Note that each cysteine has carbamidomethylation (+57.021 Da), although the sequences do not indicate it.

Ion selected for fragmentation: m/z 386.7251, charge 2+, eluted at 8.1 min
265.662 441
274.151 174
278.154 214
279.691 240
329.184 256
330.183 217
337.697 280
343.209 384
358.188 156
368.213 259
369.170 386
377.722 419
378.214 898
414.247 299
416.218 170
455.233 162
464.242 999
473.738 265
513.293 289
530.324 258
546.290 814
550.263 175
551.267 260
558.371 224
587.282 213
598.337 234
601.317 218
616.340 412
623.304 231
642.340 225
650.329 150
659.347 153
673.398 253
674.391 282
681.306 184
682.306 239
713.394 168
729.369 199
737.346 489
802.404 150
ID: RSLGPSR - high
Calculated monoisotopic mass: 771.4351 Da | Error: +0.7 ppm | Explained intensity: 20% | Bond coverage: 4 of 6 | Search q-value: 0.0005 | Measured neutral mass: 771.436 Da | Residues the ladder does not order: S2-L3, P5-S6
Marked peaks: 378.214 (precursor-NH3++); 377.722 (precursor-H2O++); 616.340 (y(6)); 414.247 (b(4)); 598.337 (b(6)); 416.218 (y(4))

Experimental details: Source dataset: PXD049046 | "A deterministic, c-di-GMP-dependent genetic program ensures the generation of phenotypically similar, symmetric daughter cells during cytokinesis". Source organism: Myxococcus xanthus. The sample: material: cells; treatment: biotin 100 µM and cephalexin 35 µg/ml; time: 4 h; medium: 1% CTT liquid medium; extract: streptavidin enrichment of biotinylated proteins, on-bead tryptic digest. Proteins were proteolysed with trypsin. Acquired on Orbitrap Exploris 480 with HCD.